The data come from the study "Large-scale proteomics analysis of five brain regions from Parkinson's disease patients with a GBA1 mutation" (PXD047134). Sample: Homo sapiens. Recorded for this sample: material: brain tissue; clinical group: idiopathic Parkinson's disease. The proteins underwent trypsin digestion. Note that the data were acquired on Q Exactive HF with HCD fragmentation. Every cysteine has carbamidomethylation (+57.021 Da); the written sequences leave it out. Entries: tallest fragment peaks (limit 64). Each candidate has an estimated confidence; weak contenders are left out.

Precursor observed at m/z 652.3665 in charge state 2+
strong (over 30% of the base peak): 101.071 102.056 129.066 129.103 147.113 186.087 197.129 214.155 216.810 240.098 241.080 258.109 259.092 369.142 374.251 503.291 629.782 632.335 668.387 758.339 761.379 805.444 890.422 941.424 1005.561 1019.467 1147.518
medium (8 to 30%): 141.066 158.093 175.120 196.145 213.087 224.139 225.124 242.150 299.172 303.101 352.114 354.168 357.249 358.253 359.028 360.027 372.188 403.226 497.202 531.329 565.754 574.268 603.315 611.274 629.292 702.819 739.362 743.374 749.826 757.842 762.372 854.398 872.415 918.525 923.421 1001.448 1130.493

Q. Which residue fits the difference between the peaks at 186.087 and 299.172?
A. Measured gap 113.085 versus residue mass 113.084: a match to leucine or isoleucine (L/I).

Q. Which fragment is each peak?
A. 175.120 = y1, 531.329 = y5, 668.387 = y6, 805.444 = y7, 403.226 = y7++, 918.525 = y8, 1005.561 = y9, 186.087 = b2, 299.172 = b3, 158.093 = a2

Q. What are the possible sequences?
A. NAISIHHALATR [0.99]
Probably mixed in: QLEEEKNSLQEQQEEEEEARK [z=4] - 147.113 = y1, 242.150 = b2, 374.251 = y3, 503.291 = y4, 632.335 = y5, 761.379 = y6, 890.422 = y7, 1019.467 = y8, 1147.518 = y9